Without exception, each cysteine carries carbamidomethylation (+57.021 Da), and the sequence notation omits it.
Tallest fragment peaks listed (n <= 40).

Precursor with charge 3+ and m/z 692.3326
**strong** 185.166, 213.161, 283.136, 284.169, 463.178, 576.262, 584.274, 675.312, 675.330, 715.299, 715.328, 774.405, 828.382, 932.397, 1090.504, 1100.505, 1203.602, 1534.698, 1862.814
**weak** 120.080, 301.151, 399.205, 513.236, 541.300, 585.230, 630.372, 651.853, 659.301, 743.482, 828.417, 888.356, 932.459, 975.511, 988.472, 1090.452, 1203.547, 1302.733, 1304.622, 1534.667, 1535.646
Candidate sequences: {"VLGDGVDDTIDFLMANDHK": "99%"}
Modified residues: none
Theoretical neutral mass: 2073.9677 Da
Precursor mass error: +4.0 ppm
Share of listed intensity explained: 59%
Residues the ladder does not order: G3-V6, H18-K19
What each peak is:
ion	m/z
immonium F	120.080
a2+	185.166
b2+	213.161
y2+	284.169
y3+	399.205
y4+	513.236
b6+	541.300
y5+	584.274
y6+	715.328
y7+	828.417
y18++	988.472
y9+	1090.504
b11+	1100.505
y10+	1203.602
y11+	1304.622
y13+	1534.698
y17+	1862.814

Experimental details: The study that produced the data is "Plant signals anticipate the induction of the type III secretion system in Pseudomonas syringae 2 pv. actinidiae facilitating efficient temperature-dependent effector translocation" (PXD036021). Sample source (organism): Pseudomonas syringae. Secretome of Pseudomonas syringae pv. actinidiae biovar 3 was compared after 24 h in hrp-inducing minimal medium with or without kiwifruit or tomato leaf extract. The study asks how plant signals and temperature affect type III secretion and protein secretion. Conditions of this sample: material: culture supernatant (secretome); medium: hrp-inducing minimal medium (HIM). The proteins underwent trypsin digestion. Measured on TripleTOF 5600.